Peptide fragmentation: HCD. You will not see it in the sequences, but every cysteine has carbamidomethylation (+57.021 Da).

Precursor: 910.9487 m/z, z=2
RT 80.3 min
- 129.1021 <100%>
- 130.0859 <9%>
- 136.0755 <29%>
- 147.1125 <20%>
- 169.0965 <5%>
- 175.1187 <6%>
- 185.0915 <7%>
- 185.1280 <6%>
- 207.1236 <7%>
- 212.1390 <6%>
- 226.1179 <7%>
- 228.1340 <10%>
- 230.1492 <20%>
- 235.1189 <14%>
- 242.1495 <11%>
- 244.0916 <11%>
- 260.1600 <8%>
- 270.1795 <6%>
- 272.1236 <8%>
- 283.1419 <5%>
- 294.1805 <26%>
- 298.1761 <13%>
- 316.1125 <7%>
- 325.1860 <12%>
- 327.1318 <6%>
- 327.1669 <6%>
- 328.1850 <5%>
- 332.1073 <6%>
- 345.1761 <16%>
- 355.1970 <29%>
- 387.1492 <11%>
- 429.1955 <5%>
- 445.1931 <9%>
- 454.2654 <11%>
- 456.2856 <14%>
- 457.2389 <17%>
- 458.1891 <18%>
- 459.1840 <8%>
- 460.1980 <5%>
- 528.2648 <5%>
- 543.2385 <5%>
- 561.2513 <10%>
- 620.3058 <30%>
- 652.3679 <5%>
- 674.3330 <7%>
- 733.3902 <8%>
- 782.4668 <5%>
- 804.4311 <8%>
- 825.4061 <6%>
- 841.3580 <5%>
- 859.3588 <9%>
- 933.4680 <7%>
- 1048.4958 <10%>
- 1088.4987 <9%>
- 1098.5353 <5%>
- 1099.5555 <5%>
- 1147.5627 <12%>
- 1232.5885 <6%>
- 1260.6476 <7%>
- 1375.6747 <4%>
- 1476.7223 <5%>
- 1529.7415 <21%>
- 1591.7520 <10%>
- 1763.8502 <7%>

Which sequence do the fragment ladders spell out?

For precursor m/z 910.9487 and charge 2+: neutral mass 1819.883 Da.

y ions read from the C-terminal end; the starting point is water plus a proton (19.018):
y1 147.1125: +128.0947 = K
y2 294.1805: +147.0680 = F
y3 457.2389: +163.0584 = Y
y4 620.3058: +163.0669 = Y
y5 733.3902: +113.0844 = L/I
y6 804.4311: +71.0409 = A
y7 933.4680: +129.0369 = E
y8 1048.4958: +115.0278 = D
y9 1147.5627: +99.0669 = V
y10 1260.6476: +113.0849 = L/I
y11 1375.6747: +115.0271 = D
y12 1476.7223: +101.0476 = T
y13 1591.7520: +115.0297 = D
Final y -> MH+: 229.14 = a gap that could be K + T

Beginning at a proton (1.007), read the b ions from the N-terminus:
b2 230.1492: +229.1419 = a gap that could be K + T
b3 345.1761: +115.0269 = D
b5 561.2513: +216.0752 = a gap that could be D + T, or E + S
b6 674.3330: +113.0817 = L/I
b ion 1088.4987: +414.1657 = a gap, left open

Together the steps give {229.1419}DTDLVDEALYYFK, with each open stretch written as its mass. Leu and Ile weigh the same, so both are written L.

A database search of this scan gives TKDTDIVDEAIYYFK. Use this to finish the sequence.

229.1419 Da is TK, whose residues add up to 229.143.
The peptide's calculated mass is 1819.888 Da.

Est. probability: 99%
Peak assignments: {"129.1021": "y1-H2O", "620.3058": "y4", "136.0755": "immonium Y", "294.1805": "y2", "147.1125": "y1", "230.1492": "b2", "457.2389": "y3", "345.1761": "b3", "1147.5627": "y9", "561.2513": "b5", "1591.7520": "y13", "1048.4958": "y8", "1088.4987": "b10", "130.0859": "y1-NH3", "445.1931": "internal DTDI", "804.4311": "y6", "733.3902": "y5", "1260.6476": "y10", "674.3330": "b6", "316.1125": "internal DEA", "933.4680": "y7", "332.1073": "internal DTD", "327.1669": "b3-H2O", "212.1390": "b2-H2O", "1476.7223": "y12", "543.2385": "b5-H2O", "328.1850": "internal DIV", "429.1955": "b4-NH3", "1375.6747": "y11"}